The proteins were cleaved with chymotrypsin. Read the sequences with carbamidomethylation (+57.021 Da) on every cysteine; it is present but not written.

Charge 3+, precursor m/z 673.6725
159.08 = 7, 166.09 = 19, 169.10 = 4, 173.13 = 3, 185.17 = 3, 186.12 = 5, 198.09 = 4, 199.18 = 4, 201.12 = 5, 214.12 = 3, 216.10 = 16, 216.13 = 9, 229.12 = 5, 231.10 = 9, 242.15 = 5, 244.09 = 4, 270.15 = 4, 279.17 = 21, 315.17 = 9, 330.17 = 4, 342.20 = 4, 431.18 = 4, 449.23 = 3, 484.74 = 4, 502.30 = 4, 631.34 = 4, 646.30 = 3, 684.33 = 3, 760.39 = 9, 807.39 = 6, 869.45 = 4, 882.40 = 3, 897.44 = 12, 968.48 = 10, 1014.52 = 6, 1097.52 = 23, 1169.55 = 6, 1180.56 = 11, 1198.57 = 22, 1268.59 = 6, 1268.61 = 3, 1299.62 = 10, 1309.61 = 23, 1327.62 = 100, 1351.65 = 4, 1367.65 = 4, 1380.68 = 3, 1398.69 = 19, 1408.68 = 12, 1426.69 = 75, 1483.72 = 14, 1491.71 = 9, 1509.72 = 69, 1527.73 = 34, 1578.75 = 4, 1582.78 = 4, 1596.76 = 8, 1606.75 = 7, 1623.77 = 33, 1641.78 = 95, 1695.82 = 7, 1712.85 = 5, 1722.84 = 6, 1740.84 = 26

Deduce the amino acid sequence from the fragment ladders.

Neutral mass 2017.996 Da (precursor m/z 673.6725, 3+).

b series | from N-terminus | start H+ (1.007):
b2 159.08: +158.07 = possibly A + S, or G + T (order not shown)
b? 502.30: +343.22 = an unread stretch
b? 631.34: +129.04 = E
b? 760.39: +129.05 = E
b? 897.44: +137.05 = H
b? 968.48: +71.04 = A
b? 1097.52: +129.04 = E
b? 1198.57: +101.05 = T
b? 1327.62: +129.05 = E
b? 1426.69: +99.07 = V
b? 1527.73: +101.04 = T
b? 1641.78: +114.05 = N
b? 1740.84: +99.06 = V
From the last b ion up to MH+ less water: 260.15 = possibly F + L/I (order not shown)

Reading, N- to C-terminus: <gap 158.07><gap 343.22>EEHAETEVTNV<gap 260.15> (unresolved stretches are given as masses).

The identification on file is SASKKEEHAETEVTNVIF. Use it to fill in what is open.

158.07 = SA (calculated 158.069)
343.22 = SKK (calculated 343.222)
260.15 = IF (calculated 260.152)
Total: 2017.996 Da calculated, 2017.996 Da from the precursor.

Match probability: 0.99
Peak identities:
159.08  b2
166.09  y1
173.13  internal VT-CO
186.12  internal NV-CO
198.09  internal TN-H2O
201.12  internal VT
214.12  internal NV
216.10  internal TN
216.13  internal SK
229.12  internal EV
231.10  internal ET
279.17  y2
315.17  internal VTN
330.17  internal TEV
431.18  internal AETE
449.23  b8^2+
484.74  b9^2+
502.30  b5
631.34  b6
760.39  b7
869.45  a8
897.44  b8
968.48  b9
1097.52  b10
1180.56  b11-H2O
1198.57  b11
1299.62  a12
1309.61  b12-H2O
1327.62  b12
1398.69  a13
1408.68  b13-H2O
1426.69  b13
1509.72  b14-H2O
1527.73  b14
1623.77  b15-H2O
1641.78  b15
1712.85  a16
1722.84  b16-H2O
1740.84  b16